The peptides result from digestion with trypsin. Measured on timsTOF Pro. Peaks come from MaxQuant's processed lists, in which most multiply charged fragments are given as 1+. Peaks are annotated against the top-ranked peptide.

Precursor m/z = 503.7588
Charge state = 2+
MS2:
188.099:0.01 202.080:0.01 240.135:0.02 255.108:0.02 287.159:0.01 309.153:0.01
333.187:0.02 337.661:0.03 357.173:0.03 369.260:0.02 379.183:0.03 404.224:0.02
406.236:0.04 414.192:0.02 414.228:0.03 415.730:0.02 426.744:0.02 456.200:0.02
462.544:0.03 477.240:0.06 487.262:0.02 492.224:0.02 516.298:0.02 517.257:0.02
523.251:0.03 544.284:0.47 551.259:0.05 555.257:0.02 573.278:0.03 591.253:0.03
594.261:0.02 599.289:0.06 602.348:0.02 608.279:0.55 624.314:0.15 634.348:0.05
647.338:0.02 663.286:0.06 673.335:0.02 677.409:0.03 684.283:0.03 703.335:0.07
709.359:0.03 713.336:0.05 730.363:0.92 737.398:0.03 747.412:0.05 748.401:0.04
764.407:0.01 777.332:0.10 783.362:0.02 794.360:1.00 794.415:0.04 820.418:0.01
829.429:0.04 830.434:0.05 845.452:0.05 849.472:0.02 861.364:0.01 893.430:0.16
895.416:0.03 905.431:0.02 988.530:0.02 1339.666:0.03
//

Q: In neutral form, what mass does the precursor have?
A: Mass (neutral) 1005.503 Da, computed as (m/z − 1.00728) × 2.

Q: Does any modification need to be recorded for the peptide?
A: Yes, the peptide is modified: oxidation on M5.

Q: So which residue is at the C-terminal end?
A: It is arginine (R).

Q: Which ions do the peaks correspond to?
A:
| m/z | ion |
|---|---|
| 404.22 | y3+ |
| 487.26 | y4-CH4SO+ |
| 544.28 | y5-CH4SO+ |
| 551.26 | y4+ |
| 591.25 | y5-NH3+ |
| 608.28 | y5+ |
| 713.34 | b6-H2O+ |
| 730.36 | y6-CH4SO+ |
| 777.33 | y6-NH3+ |
| 794.36 | y6+ |
| 829.43 | y7-CH4SO+ |
| 893.43 | y7+ |

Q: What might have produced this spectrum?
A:
#1 IVWGM[+15.9949]QTR (99%)

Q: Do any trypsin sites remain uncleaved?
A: No missed cleavages.